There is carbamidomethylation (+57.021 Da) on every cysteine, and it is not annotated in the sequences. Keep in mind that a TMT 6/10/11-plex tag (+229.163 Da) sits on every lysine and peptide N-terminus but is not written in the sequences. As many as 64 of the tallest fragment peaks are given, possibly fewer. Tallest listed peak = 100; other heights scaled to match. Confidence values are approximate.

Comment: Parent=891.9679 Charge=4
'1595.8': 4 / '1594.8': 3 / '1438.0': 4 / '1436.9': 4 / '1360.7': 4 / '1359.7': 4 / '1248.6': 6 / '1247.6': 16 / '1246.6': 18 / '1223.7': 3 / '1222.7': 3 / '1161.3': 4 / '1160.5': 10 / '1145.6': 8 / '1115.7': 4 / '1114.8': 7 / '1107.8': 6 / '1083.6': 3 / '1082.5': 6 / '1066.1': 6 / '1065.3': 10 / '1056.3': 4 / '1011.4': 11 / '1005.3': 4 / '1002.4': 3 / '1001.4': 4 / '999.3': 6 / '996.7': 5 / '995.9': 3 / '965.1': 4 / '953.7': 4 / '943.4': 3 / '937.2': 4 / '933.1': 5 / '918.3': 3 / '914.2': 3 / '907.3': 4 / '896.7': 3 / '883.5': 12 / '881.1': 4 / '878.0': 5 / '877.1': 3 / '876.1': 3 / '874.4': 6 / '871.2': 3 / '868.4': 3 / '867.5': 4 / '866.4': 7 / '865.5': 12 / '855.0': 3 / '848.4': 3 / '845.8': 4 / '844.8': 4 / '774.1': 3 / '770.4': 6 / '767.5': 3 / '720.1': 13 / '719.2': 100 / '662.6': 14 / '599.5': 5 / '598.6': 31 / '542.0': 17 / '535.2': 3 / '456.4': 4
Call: IIPTLEEGLQLPSPTATSQLPLESDAVECLN - 0.90
Formula: C153[13C]4H259N36[15N]O54S; Matched intensity: 52%; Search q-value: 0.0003; Precursor neutral mass: 3563.842 Da; Cleavage: one end was not made by the enzyme; Order not shown by the fragments: I1-I2, P3-L5, E7-G8, P12-Q19, P21-E23, S24-V27, E28-N31
Fragment assignments: 535.2 -> y4, 907.3 -> y8, 1246.6 -> y11, 1359.7 -> y12, 456.4 -> b2, 767.5 -> b5, 896.7 -> b6, 1082.5 -> b8, 542.0 -> b8(2+), 598.6 -> b9(2+), 662.6 -> b10(2+), 1436.9 -> b11, 719.2 -> b11(2+), 1160.5 -> b20(2+), 1083.6 -> b8 iso1, 1247.6 -> y11 iso1, 1360.7 -> y12 iso1, 1438.0 -> b11 iso1

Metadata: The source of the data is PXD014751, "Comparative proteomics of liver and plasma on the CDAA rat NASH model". organism=Rattus norvegicus. Conditions of this sample: strain: Han Wistar (RjHan:WI); time: 12 weeks on diet; diet: CDAA and CSAA animals mixed in one TMT plex. Enzymatic digestion was performed using trypsin. Mass spectrometer Orbitrap Fusion Lumos, fragmentation CID. Fragment masses are of low resolution, good to about 0.5 m/z.